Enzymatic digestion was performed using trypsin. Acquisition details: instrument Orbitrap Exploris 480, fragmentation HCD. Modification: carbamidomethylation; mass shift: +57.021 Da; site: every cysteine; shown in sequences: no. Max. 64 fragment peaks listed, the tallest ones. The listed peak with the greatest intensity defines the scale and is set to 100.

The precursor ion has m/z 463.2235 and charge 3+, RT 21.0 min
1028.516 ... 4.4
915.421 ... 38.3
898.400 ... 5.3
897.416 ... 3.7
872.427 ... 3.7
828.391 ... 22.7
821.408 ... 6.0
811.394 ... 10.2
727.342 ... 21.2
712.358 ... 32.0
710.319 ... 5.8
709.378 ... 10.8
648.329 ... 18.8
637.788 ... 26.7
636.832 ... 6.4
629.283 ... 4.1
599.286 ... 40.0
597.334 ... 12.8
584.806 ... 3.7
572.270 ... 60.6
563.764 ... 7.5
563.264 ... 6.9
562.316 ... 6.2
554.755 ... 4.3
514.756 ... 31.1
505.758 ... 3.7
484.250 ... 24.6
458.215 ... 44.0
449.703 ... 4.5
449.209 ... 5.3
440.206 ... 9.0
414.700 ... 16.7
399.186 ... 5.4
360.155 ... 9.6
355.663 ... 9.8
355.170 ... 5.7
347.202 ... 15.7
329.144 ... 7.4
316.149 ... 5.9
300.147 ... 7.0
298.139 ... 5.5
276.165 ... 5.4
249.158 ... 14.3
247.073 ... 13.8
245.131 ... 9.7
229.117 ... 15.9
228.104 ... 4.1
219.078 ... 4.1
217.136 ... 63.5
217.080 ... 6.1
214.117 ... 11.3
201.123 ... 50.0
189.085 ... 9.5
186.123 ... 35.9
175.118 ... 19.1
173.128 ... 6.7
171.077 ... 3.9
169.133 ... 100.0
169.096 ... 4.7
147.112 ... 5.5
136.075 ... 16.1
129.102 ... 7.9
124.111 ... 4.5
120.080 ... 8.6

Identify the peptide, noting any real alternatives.
LMDLSTQHDATR (90%)

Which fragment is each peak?
  171.077 ST-H2O internal
  173.128 LS-CO internal
  175.118 y1
  189.085 ST internal
  201.123 LS internal
  217.136 a2
  219.078 MD-CO internal
  229.117 DL internal
  245.131 b2
  247.073 MD internal
  276.165 y2
  298.139 DLS-H2O internal
  300.147 y5^2
  316.149 DLS internal
  347.202 y3
  355.170 y6-H2O^2
  355.663 y6-NH3^2
  360.155 b3
  414.700 y7^2
  449.209 y8-H2O^2
  449.703 y8-NH3^2
  458.215 y8^2
  514.756 y9^2
  563.264 y10-H2O^2
  563.764 y10-H2O^2 iso1
  572.270 y10^2
  599.286 y5
  629.283 y11-NH3^2
  637.788 y11^2
  710.319 y6-NH3
  727.342 y6
  828.391 y7
  897.416 y8-H2O
  898.400 y8-NH3
  915.421 y8

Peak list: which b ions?
b2 and b3.

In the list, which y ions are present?
y1, y2, y3, y5, y6, y7, y8, y9, y10 and y11.

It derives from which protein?
Nsp1_C domain-containing protein (npp-11, O01576), residues 774 to 785.